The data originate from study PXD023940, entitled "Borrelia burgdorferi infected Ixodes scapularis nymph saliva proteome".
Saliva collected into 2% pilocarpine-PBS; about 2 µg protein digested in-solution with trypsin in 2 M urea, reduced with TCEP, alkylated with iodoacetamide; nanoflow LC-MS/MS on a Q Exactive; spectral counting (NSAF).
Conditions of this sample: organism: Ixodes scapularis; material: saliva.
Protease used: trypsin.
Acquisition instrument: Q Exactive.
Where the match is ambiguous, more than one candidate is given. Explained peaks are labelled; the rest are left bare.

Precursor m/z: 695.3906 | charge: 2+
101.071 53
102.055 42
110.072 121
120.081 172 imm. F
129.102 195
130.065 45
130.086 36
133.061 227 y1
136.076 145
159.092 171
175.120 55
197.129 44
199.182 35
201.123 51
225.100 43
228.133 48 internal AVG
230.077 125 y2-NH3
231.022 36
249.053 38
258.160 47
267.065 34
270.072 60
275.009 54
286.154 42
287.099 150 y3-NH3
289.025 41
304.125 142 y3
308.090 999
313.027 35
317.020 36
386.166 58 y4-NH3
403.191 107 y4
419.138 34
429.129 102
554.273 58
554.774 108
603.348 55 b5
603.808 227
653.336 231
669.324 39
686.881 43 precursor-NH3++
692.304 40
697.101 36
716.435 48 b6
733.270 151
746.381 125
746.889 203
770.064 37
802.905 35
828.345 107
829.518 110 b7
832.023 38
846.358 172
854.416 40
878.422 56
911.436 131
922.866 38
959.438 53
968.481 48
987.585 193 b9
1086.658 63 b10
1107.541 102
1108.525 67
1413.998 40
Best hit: KVFLDLLSAVGNN - 99%
Modified residues: none; Formula: C63H104N16O19; Monoisotopic mass: 1388.7664 Da; Cleavages seen: 6 of 12; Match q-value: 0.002; Measured neutral mass: 1388.767 Da; Order not fixed by the main ion series: K1-D5, S8-A9, G11-N12